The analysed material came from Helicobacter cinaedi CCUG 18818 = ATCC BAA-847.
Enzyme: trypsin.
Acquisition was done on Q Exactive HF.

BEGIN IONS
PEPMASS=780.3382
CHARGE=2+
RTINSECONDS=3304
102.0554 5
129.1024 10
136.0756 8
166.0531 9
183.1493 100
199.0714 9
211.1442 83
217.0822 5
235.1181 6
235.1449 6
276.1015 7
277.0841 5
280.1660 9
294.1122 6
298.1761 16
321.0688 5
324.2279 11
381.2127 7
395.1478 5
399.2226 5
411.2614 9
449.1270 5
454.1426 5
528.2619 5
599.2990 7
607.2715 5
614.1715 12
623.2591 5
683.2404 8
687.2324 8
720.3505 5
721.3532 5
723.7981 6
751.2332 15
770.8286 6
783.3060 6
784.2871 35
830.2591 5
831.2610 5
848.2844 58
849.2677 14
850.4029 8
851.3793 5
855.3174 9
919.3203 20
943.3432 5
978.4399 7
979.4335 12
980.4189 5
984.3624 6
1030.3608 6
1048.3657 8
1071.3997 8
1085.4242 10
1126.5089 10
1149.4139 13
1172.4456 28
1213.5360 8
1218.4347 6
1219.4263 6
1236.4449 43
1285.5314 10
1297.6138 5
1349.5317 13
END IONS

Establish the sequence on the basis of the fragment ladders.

The precursor appears at m/z 780.3382 with charge 2+; its neutral mass is 1558.662 Da.

y ladder as read from the C-terminus, with water plus a proton (19.018) as the base:
y1 166.0531: +147.0353 = M(+15.99)
y2 294.1122: +128.0591 = Q
y3 454.1426: +160.0304 = C(+57.02)
y4 614.1715: +160.0289 = C(+57.02)
y5 751.2332: +137.0617 = H
y6 848.2844: +97.0512 = P
y7 919.3203: +71.0359 = A
y8 1048.3657: +129.0454 = E
y9 1149.4139: +101.0482 = T
y10 1236.4449: +87.0310 = S
y11 1349.5317: +113.0868 = L/I
Remainder from the last y ion to MH+: 210.14 = a gap, perhaps L/I + P

The b series is read from the N-terminus and starts from a proton (1.007):
b2 211.1442: +210.1369 = a gap, perhaps L/I + P
b3 324.2279: +113.0837 = L/I
b4 411.2614: +87.0335 = S

Putting the steps together: [210.1369]LSTEAPHC[+57.0215]C[+57.0215]QM[+15.9949]. This is not a full sequence. Leu and Ile weigh the same, so both are written L.

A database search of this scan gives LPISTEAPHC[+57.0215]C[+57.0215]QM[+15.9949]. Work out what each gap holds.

210.1369: LP, 210.137 by calculation
Calculated mass 1558.658 Da; observed 1558.662 Da.

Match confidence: 99%
Labelled peaks: 102.0554: Imm-E, 166.0531: y1, 183.1493: a2, 211.1442: b2, 235.1181: internal-PH, 276.1015: y2-H2O, 277.0841: y2-NH3, 280.1660: internal-PIS-H2O, 294.1122: y2, 298.1761: internal-PIS, 321.0688: internal-C[+57.0215]C[+57.0215], 324.2279: b3, 395.1478: internal-PHC[+57.0215], 399.2226: internal-PIST, 411.2614: b4, 449.1270: internal-C[+57.0215]C[+57.0215]Q, 454.1426: y3, 614.1715: y4, 683.2404: internal-PHC[+57.0215]C[+57.0215]Q, 687.2324: y5-CH4SO, 723.7981: y12²⁺, 751.2332: y5, 784.2871: y6-CH4SO, 831.2610: y6-NH3, 848.2844: y6, 919.3203: y7, 984.3624: y8-CH4SO, 1030.3608: y8-H2O, 1048.3657: y8, 1149.4139: y9, 1172.4456: y10-CH4SO, 1218.4347: y10-H2O, 1219.4263: y10-NH3, 1236.4449: y10, 1285.5314: y11-CH4SO, 1349.5317: y11